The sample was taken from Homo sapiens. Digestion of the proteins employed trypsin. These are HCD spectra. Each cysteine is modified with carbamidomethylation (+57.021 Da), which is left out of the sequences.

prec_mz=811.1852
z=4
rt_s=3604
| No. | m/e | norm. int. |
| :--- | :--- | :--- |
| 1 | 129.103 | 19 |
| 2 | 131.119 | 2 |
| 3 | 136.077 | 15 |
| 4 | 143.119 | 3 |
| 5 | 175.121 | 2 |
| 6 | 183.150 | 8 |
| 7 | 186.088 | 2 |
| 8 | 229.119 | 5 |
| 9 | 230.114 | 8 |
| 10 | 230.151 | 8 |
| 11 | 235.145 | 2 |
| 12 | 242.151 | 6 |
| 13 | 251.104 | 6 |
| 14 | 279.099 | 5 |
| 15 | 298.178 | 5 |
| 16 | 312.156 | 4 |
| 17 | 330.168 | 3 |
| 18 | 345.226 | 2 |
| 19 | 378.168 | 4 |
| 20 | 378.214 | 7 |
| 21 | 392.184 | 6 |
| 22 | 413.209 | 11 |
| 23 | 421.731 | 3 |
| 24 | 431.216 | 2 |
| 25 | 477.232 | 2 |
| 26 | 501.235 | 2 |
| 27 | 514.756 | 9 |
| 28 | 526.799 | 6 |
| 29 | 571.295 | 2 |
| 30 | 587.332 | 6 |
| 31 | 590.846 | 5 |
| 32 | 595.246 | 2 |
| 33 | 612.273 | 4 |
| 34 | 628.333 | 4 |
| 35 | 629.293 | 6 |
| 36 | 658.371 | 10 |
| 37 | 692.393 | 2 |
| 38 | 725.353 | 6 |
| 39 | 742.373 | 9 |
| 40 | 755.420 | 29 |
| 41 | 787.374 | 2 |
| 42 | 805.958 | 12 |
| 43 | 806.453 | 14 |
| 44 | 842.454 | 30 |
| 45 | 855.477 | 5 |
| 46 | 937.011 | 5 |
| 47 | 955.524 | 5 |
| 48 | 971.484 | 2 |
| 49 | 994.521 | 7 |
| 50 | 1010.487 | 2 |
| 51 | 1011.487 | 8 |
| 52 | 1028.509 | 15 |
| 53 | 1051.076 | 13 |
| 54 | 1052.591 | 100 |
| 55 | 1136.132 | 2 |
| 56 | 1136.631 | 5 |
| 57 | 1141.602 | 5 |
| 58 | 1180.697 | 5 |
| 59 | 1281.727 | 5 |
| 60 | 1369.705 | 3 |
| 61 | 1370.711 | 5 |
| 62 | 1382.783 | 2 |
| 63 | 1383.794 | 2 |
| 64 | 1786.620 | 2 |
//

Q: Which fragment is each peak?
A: 175.12 y(1) +R | 345.23 y(3) +GI | 587.33 y(5) +NQ | 658.37 y(6) +A | 755.42 y(7) +P | 378.21 y(7)++ | 842.45 y(8) +S | 421.73 y(8)++ | 955.52 y(9) +I | 1052.59 y(10) +P | 526.80 y(10)++ | 1180.70 y(11) +K | 590.85 y(11)++ | 1281.73 y(12) +T | 1382.78 y(13) +T | 805.96 y(15)++ +VE | 855.48 y(16)++ +V | 937.01 y(17)++ +Y | 994.52 y(18)++ +D | 1051.08 y(19)++ +L | 1136.13 y(21)++ +GI | 242.15 b(2) +LQ | 629.29 b(6) | 742.37 b(7) +I | 971.48 b(9) +TQ | 1028.51 b(10) +G | 1141.60 b(11) +I | 1369.71 b(13) +LD | 612.27 b(6)-NH3 | 725.35 b(7)-NH3 | 1010.49 b(10)-H2O | 1011.49 b(10)-NH3 | 186.09 QG internal | 229.12 LD internal | 230.11 TQ internal | 230.15 TK internal | 251.10 DY-CO internal | 279.10 DY internal | 298.18 PIS internal | 312.16 SEI-H2O internal | 330.17 SEI internal | 378.17 DYV internal | 392.18 LDY internal | 431.22 SEIT internal | 136.08 imm. Y | 806.45 y(15)++ isotope | 1136.63 y(21)++ isotope | 1383.79 y(13) isotope

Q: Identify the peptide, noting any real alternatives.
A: LQGNSEITQGILDYVVETTKPISPANQGIR (very high, 99%)

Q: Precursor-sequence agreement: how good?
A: Theory gives m/z 811.1820; the error is then +3.9 ppm.

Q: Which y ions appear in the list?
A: y1, y3, y5, y6, y7, y8, y9, y10, y11, y12, y13, y15, y16, y17, y18, y19 and y21.

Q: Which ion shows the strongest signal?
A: m/z 1052.591, ion y(10), the last 10 residues (PISPANQGIR), charge 1+.

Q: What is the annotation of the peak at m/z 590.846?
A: m/z 590.846 represents y(11)++, namely the last 11 residues (KPISPANQGIR), charge 2+.